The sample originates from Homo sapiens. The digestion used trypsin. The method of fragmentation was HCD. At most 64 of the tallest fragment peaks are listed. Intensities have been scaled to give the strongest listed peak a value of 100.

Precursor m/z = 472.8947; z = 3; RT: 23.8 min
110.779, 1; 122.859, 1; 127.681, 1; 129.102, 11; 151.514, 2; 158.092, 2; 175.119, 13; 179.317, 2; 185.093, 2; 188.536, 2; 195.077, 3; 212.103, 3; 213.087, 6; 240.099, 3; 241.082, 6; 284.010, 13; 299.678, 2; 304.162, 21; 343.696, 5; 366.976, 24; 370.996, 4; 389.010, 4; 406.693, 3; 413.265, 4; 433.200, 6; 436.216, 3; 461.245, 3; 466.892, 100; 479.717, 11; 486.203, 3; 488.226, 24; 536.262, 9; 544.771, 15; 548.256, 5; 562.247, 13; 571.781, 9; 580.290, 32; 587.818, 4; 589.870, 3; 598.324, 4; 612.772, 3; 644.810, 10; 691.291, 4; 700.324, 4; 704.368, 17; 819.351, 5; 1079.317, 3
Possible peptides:
  QEALRQQ[+0.9840]EEER, strong
  QEALRQ[+0.9840]QEEER, very weak
Formula: C56H93N19O24 | Monoisotopic mass: 1415.6641 Da | Precursor error: -1.3 ppm | Share of listed intensity explained: 68% | Bonds covered: 10 of 10 | Protein's organism: Homo sapiens | Measured neutral mass: 1415.662 Da | Residues whose order the peaks leave open: none
Ions assigned (top candidate): 158.092: y1-NH3, 175.119: y1, 240.099: b2-H2O, 241.082: b2-NH3, 304.162: y2, 433.200: y3, 466.892: parent-H2O^3, 479.717: y7-NH3^2, 488.226: y7^2, 536.262: y8-NH3^2, 544.771: y8^2, 548.256: b9-H2O^2, 562.247: y4, 571.781: y9-NH3^2, 580.290: y9^2, 598.324: b5, 612.772: b10-H2O^2, 644.810: y10^2, 691.291: y5, 819.351: y6